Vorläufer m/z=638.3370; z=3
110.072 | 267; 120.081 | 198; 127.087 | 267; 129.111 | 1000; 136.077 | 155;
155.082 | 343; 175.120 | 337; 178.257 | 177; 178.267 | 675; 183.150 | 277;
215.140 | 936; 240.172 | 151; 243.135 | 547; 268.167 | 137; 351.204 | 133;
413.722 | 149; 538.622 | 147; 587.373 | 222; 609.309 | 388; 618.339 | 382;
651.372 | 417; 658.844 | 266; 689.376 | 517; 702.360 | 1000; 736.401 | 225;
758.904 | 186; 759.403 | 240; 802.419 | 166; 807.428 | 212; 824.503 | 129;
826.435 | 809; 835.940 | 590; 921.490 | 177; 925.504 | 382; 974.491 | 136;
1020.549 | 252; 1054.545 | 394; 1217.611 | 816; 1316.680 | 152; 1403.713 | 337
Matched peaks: y1 +R = 175.120; y5 = 618.339; y6 +A = 689.376; y7 +H = 826.435; y7++ = 413.722; y8 +V = 925.504; y9 +E = 1054.545; y10 +Y = 1217.611; y10++ = 609.309; y11 +V = 1316.680; y11++ = 658.844; y12 +S = 1403.713; y12++ = 702.360; y13++ +I = 758.904; y14++ +P = 807.428; y14+++ = 538.622; y15++ +G = 835.940; b2 +LE = 243.135; a2 = 215.140; int GP-CO = 127.087; int GP = 155.082; int GPI = 268.167; Imm-H = 110.072; Imm-Y = 136.077; y13++ iso1 = 759.403
Sequence: LEGPISVYEVHAGSWLR
Match confidence: almost certain, 99%
Calculated monoisotopic mass: 1911.9843 Da; Precursor mass error: +2.5 ppm; Explained intensity: 70%; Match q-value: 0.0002; Residues the ladder does not order: L1-E2, G13-L16

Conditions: The origin of the sample is Rhizobium etli CFN 42. Conditions of this sample: strain: CFN42; material: bacteroids from root nodules; setting: symbiosis with Phaseolus vulgaris; time: 18 days post-inoculation. Proteolysis was carried out with trypsin. Mass spectrometer: LTQ. Fragmentation method: HCD.